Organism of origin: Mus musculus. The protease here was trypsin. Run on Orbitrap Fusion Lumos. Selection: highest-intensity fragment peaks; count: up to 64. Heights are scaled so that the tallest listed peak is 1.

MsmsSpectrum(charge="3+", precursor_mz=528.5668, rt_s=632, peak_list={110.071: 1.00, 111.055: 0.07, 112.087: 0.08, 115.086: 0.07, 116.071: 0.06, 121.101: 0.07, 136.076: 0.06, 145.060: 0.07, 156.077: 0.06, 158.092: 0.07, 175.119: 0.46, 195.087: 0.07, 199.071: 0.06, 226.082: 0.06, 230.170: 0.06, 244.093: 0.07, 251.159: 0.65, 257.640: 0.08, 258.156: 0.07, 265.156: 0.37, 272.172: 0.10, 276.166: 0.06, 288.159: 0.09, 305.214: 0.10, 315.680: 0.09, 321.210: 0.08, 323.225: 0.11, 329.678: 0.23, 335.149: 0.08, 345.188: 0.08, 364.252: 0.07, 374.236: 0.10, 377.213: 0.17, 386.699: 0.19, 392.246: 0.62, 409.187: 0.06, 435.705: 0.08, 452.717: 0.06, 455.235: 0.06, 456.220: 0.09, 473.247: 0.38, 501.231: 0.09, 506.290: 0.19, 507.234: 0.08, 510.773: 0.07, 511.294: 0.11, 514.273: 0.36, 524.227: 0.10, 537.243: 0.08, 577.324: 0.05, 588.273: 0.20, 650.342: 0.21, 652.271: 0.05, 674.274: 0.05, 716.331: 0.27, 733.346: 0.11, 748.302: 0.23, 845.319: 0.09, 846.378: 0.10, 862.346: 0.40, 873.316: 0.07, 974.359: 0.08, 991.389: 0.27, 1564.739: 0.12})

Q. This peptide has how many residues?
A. The peptide is 10 residues long.

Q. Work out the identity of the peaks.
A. 175.119 y1, 409.187 y3, 537.243 y4, 652.271 y5, 392.246 b1, 265.156 b2++, 329.678 b3++, 386.699 b4++, 524.227 b6++, 158.092 y1-NH3, 258.156 y2-CH4SO, 345.188 y3-CH4SO, 473.247 y4-CH4SO, 588.273 y5-CH4SO, 748.302 y6-CH4SO, 862.346 y7-CH4SO, 991.389 y8-CH4SO, 511.294 b2-H2O, 364.252 a1, 507.234 prec-CH4SO+++, 110.071 imm. H, 112.087 imm. R-NH3, 305.214 tag ion

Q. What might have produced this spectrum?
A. [TMTpro]-SHENC[Carbamidomethyl]DQSM[Oxidation]R (0.99)

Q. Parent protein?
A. Serine/threonine-protein kinase 3 (Stk3, Q9JI10), residues 412 to 421.